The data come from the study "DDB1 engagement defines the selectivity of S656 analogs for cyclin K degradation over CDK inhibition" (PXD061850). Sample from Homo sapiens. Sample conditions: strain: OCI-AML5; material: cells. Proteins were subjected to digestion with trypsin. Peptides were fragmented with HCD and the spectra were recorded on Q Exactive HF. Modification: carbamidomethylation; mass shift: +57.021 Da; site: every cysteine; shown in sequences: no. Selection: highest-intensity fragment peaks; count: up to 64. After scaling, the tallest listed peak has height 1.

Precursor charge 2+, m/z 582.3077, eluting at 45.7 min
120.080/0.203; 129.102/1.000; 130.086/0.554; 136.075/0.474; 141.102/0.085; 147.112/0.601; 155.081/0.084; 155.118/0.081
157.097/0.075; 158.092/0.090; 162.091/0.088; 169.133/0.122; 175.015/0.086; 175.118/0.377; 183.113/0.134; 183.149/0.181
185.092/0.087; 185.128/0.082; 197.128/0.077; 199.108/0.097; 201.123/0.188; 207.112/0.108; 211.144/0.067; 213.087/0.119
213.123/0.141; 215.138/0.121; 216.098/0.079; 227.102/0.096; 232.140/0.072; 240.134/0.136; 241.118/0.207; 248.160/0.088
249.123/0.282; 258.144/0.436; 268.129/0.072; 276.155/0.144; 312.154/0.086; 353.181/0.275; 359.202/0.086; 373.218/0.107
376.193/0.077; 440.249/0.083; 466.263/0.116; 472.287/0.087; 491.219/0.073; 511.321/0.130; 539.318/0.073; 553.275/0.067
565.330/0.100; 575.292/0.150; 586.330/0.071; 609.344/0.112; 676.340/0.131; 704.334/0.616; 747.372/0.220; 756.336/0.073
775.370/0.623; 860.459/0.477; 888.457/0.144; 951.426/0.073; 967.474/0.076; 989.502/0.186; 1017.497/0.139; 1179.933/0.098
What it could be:
1) [+26.0157]-RASAYEALEK (35%)
Precursor neutral mass: 1162.601 Da
Peak identities: 129.102 y1-18, 775.370 b7, 704.334 b6, 147.112 y1, 130.086 y1-17, 860.459 a8, 136.075 imm. Y, 258.144 y2-18, 747.372 a7, 989.502 a9, 575.292 b5, 888.457 b8, 276.155 y2, 1017.497 b9, 676.340 a6